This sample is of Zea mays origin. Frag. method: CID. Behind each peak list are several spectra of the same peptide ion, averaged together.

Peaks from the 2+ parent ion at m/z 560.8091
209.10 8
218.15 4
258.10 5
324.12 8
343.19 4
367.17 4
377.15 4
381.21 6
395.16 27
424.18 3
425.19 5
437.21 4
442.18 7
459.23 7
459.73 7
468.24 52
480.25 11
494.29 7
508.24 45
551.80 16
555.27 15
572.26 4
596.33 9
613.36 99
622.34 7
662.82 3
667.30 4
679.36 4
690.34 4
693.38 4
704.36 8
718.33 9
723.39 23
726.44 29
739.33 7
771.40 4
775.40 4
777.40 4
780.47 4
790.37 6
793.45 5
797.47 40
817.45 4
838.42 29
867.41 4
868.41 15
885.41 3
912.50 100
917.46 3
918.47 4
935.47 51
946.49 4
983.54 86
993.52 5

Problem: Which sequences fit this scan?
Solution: HADAIPVLER
Match probability: 99%

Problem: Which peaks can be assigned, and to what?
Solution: 209.10 (b2); 258.10 (internal ADA); 324.12 (b3); 367.17 (a4); 377.15 (b4-H2O); 395.16 (b4); 480.25 (a5); 508.24 (b5); 551.80 (prec-H2O²⁺); 596.33 (y5-NH3); 613.36 (y5); 704.36 (b7); 726.44 (y6); 797.47 (y7); 817.45 (b8); 912.50 (y8); 946.49 (b9); 983.54 (y9)

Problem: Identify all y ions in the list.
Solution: y5, y6, y7, y8 and y9.

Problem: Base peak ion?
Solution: The peak at m/z 912.50 belongs to y8, i.e. the last 8 residues (DAIPVLER), charge 1+.

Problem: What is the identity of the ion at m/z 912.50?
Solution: You are looking at y8 at m/z 912.50, which corresponds to the last 8 residues (DAIPVLER), charge 1+.